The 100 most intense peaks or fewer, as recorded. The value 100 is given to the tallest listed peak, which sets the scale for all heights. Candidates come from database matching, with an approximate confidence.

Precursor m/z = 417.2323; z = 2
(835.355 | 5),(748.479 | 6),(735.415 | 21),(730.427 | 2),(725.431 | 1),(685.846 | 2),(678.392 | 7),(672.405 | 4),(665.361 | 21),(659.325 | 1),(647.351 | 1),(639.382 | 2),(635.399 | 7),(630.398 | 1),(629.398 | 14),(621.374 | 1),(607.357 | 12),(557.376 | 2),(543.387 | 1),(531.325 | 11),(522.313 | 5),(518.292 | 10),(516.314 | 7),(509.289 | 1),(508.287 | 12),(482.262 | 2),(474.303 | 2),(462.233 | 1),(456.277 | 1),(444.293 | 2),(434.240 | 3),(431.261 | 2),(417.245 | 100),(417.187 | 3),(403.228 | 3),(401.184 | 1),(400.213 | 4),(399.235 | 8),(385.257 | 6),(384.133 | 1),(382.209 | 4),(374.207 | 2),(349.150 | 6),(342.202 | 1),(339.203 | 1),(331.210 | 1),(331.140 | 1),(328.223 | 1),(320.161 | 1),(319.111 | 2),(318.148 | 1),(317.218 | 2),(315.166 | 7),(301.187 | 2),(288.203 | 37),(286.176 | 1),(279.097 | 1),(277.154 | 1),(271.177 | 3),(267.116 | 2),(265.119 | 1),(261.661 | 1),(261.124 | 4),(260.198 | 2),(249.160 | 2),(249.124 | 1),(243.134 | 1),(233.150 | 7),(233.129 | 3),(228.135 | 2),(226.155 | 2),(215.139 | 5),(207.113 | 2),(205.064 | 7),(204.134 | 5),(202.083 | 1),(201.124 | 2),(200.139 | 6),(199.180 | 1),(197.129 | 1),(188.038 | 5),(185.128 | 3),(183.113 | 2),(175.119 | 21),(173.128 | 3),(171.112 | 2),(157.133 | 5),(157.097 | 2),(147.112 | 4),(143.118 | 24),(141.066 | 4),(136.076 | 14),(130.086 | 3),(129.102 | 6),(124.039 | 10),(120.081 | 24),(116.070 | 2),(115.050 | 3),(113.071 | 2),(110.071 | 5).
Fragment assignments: b2-CH4SO = 141.07 | y1 = 175.12 | b2 = 205.06 | y2-NH3 = 271.18 | y2 = 288.20 | b3 = 318.15 | y3 = 403.23 | b5-CH4SO = 482.26 | y4 = 516.31 | y5 = 629.40 | y5 isotope = 630.40
Peptide matches:
1. GM[Oxidation]ILDLR [98%]
Monoisotopic mass: 832.4477 Da; Explained intensity: 17%; Backbone bonds with an ion: 5 of 6; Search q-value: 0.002; Observed mass: 832.450 Da

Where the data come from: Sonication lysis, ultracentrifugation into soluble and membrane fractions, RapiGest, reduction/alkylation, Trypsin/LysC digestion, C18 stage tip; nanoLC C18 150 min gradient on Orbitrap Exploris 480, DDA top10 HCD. The proteins had been digested by trypsin. Source instrument: Orbitrap Exploris 480.